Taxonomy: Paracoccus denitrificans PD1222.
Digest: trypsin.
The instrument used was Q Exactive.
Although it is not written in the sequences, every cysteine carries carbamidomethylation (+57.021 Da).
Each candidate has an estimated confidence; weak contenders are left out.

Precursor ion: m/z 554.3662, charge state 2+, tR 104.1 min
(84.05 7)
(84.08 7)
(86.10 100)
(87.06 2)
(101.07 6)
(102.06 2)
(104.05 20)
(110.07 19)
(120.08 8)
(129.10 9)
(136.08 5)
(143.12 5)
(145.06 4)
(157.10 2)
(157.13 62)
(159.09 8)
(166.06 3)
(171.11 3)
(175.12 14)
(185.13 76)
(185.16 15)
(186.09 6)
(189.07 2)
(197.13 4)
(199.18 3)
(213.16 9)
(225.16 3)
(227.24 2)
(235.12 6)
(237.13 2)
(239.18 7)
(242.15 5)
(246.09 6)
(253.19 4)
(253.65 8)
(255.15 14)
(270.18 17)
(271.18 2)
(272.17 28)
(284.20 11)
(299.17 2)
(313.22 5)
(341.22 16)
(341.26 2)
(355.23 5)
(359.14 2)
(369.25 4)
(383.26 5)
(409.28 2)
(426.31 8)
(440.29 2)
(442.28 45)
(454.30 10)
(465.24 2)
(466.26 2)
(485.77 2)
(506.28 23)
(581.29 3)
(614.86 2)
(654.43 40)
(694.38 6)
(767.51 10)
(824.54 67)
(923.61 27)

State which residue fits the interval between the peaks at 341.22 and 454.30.
The spacing of 113.08 matches leucine or isoleucine (L/I), whose residue mass is 113.08.

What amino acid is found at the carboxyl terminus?
Arginine (R)

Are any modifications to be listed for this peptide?
No, nothing to report.

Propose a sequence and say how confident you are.
ALVGLVLGLPR
Confidence in the match: 99%

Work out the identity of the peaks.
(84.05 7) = unknown
(84.08 7) = unknown
(86.10 100) = Imm-L/I
(87.06 2) = unknown
(101.07 6) = unknown
(102.06 2) = unknown
(104.05 20) = unknown
(110.07 19) = unknown
(120.08 8) = unknown
(129.10 9) = VG-28 internal
(136.08 5) = unknown
(143.12 5) = GL-28 internal
(145.06 4) = unknown
(157.10 2) = VG internal
(157.13 62) = a2
(159.09 8) = unknown
(166.06 3) = unknown
(171.11 3) = GL internal
(175.12 14) = y1
(185.13 76) = b2
(185.16 15) = LV-28 internal
(186.09 6) = unknown
(189.07 2) = unknown
(197.13 4) = unknown
(199.18 3) = unknown
(213.16 9) = LV internal
(225.16 3) = unknown
(227.24 2) = unknown
(235.12 6) = unknown
(237.13 2) = unknown
(239.18 7) = unknown
(242.15 5) = unknown
(246.09 6) = unknown
(253.19 4) = unknown
(253.65 8) = unknown
(255.15 14) = y2-17
(270.18 17) = LVG internal
(271.18 2) = unknown
(272.17 28) = y2
(284.20 11) = b3
(299.17 2) = unknown
(313.22 5) = a4
(341.22 16) = b4
(341.26 2) = unknown
(355.23 5) = unknown
(359.14 2) = unknown
(369.25 4) = VGLV internal
(383.26 5) = LVGL internal
(409.28 2) = unknown
(426.31 8) = a5
(440.29 2) = unknown
(442.28 45) = y4
(454.30 10) = b5
(465.24 2) = unknown
(466.26 2) = unknown
(485.77 2) = unknown
(506.28 23) = unknown
(581.29 3) = unknown
(614.86 2) = unknown
(654.43 40) = y6
(694.38 6) = unknown
(767.51 10) = y7
(824.54 67) = y8
(923.61 27) = y9

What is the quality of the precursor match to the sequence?
Compared with the calculated m/z (554.3661), the error amounts to +0.3 ppm.

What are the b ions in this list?
b2, b3, b4 and b5.

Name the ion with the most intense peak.
m/z 86.10, ion Imm-L/I, the immonium ion of leucine or isoleucine.

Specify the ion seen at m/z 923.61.
The peak at m/z 923.61 belongs to y9, i.e. the last 9 residues (VGLVLGLPR), charge 1+.